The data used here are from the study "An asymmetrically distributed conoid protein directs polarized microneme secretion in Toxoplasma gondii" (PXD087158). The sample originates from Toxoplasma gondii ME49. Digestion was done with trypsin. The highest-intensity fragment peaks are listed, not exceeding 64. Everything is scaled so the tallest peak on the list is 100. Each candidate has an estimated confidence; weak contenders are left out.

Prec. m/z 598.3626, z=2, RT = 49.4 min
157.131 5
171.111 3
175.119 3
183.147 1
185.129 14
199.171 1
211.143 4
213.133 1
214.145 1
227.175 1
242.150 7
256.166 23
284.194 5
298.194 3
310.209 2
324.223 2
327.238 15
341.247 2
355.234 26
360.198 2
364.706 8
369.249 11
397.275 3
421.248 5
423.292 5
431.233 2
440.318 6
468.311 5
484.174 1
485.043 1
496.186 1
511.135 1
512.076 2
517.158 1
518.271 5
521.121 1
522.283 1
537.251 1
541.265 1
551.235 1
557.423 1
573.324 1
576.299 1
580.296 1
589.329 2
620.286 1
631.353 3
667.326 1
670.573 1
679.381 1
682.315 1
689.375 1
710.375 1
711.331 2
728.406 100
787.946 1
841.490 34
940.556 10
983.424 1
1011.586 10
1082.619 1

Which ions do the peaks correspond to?
- y1, 175.12
- y4, 360.20
- y5, 431.23
- y6, 518.27
- y7, 631.35
- y8, 728.41
- y8^2+, 364.71
- y9, 841.49
- y9^2+, 421.25
- y10, 940.56
- y11, 1011.59
- b2, 185.13
- b3, 256.17
- b4, 355.23
- a2, 157.13
- a4, 327.24
- int AV, 171.11
- int LP-CO, 183.15
- int LP, 211.14
- int AAV, 242.15

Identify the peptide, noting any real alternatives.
{"LAAVLPLSAGAGR": "99%"}

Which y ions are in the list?
y1, y4, y5, y6, y7, y8, y9, y10 and y11.

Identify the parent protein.
AP2 domain transcription factor AP2XI-3 (AP2XI3, S8ERW4), residues 272 to 284.

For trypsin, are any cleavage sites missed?
None were missed.